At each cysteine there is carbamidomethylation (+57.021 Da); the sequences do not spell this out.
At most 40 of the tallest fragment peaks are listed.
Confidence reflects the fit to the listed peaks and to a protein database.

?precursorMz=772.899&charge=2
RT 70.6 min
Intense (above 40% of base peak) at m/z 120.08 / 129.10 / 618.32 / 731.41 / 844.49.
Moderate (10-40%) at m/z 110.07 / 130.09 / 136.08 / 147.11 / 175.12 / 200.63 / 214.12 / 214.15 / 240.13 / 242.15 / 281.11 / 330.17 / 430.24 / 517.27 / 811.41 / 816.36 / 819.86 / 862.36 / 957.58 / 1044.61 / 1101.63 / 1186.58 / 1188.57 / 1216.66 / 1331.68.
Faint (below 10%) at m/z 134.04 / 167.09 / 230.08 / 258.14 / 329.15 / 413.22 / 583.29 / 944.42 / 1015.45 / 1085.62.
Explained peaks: [(175.12, "y1+ +R"), (430.24, "y4+ +PTG"), (517.27, "y5+ +S"), (618.32, "y6+ +T"), (731.41, "y7+ +I"), (844.49, "y8+ +L"), (957.58, "y9+ +I"), (1044.61, "y10+ +S"), (1101.63, "y11+ +G"), (1216.66, "y12+ +D"), (1331.68, "y13+ +D"), (214.12, "b2+ +VN"), (329.15, "b3+ +D"), (413.22, "y4-NH3+"), (230.08, "ND internal"), (240.13, "GSI-H2O internal"), (258.14, "GSI internal")]
Assignment: VNDDGSILITSPTGR (99%)
Molecular formula: C64H109N19O25 | Share of listed intensity explained: 54% | Bonds covered: 11 of 14 | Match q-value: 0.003 | Observed mass: 1543.783 Da

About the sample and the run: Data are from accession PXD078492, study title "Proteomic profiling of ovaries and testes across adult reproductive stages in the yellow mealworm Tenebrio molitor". Sample: Tenebrio molitor. Conditions of this sample: material: ovary; time: 1 days post-eclosion. The protein sample was treated with trypsin for digestion. The instrument in this experiment was Q Exactive HF; ions were fragmented by HCD.